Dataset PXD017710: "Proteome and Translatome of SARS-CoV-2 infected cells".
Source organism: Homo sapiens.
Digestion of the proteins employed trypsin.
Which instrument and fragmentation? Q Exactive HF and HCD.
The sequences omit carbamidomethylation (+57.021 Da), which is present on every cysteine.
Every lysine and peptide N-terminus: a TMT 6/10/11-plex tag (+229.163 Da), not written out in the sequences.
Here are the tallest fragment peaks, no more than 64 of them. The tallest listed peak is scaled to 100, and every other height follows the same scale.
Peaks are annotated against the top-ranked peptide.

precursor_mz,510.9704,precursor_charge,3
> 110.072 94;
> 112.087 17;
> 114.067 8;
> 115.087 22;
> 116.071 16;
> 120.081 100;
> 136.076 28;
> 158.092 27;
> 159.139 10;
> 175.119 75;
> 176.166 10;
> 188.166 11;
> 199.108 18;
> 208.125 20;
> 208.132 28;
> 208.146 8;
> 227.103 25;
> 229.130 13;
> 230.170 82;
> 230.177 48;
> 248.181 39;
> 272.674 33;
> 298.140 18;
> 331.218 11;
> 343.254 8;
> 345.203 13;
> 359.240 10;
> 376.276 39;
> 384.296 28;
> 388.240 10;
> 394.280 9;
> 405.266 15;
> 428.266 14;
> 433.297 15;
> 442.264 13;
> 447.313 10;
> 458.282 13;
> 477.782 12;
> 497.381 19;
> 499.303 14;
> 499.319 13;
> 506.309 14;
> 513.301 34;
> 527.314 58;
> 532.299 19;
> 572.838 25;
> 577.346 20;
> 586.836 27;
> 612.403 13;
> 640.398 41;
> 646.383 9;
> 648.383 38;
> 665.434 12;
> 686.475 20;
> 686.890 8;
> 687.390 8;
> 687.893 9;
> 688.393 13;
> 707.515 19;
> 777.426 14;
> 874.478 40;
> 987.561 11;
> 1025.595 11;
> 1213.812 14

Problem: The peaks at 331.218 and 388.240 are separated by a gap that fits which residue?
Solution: The residue matching the gap of 57.022 is glycine (G), residue mass 57.021.

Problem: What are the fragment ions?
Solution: 175.119 y1 +R; 359.240 y3 +LA; 506.309 y4 +F; 577.346 y5 +A; 648.383 y6 +A; 777.426 y7 +E; 874.478 y8 +P; 987.561 y9 +L; 331.218 b1 +T; 388.240 b2 +G; 272.674 b3++ +R; 442.264 b6++ +LPE; 477.782 b7++ +A; 1025.595 b8 +A; 513.301 b8++; 586.836 b9++ +F; 158.092 y1-NH3; 229.130 y2-NH3; 527.314 b3-NH3; 640.398 b4-NH3; 199.108 internal-PE-CO; 227.103 internal-PE; 298.140 internal-PEA; 112.087 Imm-R-NH3; 120.081 Imm-F; 230.170 intact tag

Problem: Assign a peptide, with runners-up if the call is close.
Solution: TGRLPEAAFLAR (0.99)

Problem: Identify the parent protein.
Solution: Coatomer subunit beta' (COPB2, P35606), residues 748 to 759.

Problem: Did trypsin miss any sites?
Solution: 1 found, after R3.

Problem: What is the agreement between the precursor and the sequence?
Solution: A theoretical m/z of 510.9700 puts the error at +0.8 ppm.

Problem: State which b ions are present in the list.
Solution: b1, b2, b3, b6, b7, b8 and b9.